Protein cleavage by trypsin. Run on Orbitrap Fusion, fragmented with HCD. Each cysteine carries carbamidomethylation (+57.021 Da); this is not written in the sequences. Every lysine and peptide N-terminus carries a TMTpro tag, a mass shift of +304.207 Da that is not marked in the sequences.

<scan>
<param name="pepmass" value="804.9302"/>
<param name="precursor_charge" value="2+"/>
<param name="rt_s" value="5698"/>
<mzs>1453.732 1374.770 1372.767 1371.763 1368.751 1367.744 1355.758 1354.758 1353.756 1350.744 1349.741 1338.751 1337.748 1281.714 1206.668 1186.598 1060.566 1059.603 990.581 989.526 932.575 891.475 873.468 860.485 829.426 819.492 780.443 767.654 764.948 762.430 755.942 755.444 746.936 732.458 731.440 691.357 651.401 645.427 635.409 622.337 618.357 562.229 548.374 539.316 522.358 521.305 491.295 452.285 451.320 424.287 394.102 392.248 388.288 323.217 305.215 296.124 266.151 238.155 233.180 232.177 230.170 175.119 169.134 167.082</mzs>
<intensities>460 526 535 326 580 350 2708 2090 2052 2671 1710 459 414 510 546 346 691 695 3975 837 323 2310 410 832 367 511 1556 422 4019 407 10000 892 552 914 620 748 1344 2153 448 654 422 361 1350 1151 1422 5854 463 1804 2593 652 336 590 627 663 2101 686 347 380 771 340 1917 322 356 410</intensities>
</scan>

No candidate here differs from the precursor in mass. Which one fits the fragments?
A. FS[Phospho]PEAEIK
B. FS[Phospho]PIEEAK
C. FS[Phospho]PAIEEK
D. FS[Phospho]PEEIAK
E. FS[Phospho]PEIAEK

FS[Phospho]PIEEAK, choice B. Tally of matched b and y ions: 3 for A, 7 for B, 3 for C, 4 for D and 4 for E.

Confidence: secure, 99%
Peak assignments: 755.942 precursor-H3PO4++ | 521.305 b_2-H3PO4 | 990.581 y_6 | 451.320 y_1 | 305.215 intact tag | 452.285 b_1 | 780.443 y_4 | 522.358 y_2 | 651.401 y_3 | 989.526 b_6-H3PO4 | 860.485 b_5-H3PO4 | 1059.603 y_7-H3PO4 | 1060.566 b_7-H3PO4 | 424.287 a_1 | 731.440 b_4-H3PO4 | 618.357 b_3-H3PO4 | 762.430 y_4-H2O | 829.426 b_4